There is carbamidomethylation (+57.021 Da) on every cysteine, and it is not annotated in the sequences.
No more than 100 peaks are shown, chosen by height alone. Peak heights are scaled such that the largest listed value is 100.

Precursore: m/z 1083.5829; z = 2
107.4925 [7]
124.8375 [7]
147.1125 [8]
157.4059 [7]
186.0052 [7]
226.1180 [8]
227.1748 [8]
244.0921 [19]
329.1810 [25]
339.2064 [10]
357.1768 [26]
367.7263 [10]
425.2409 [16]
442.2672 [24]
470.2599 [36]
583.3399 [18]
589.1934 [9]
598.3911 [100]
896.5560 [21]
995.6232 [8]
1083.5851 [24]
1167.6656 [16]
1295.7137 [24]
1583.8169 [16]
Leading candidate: AGDILLCQGAGDVGGLAPQLIK, probability 90%
Elemental formula: C94H160N26O30S
Calculated mass: 2165.1514 Da
Precursor error: -0.1 ppm
Explained intensity: 79%
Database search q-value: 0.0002
Observed mass: 2165.151 Da
Residues the ladder does not order: A1-D3, C7-A10, G11-D12, G14-A17, P18-I21
Assigned peaks: [(147.11, "y1"), (226.12, "internal-PQ"), (227.17, "internal-IL"), (244.09, "b3"), (329.18, "a4"), (357.18, "b4"), (442.27, "a5"), (470.26, "b5"), (583.34, "b6"), (598.39, "y5"), (896.56, "y9"), (995.62, "y10"), (1083.59, "parent++"), (1167.67, "y12"), (1583.82, "y16")]

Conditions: The digest was prepared with trypsin. Instrument = Orbitrap Fusion. The software merged each recognised isotope cluster into one peak at charge 1.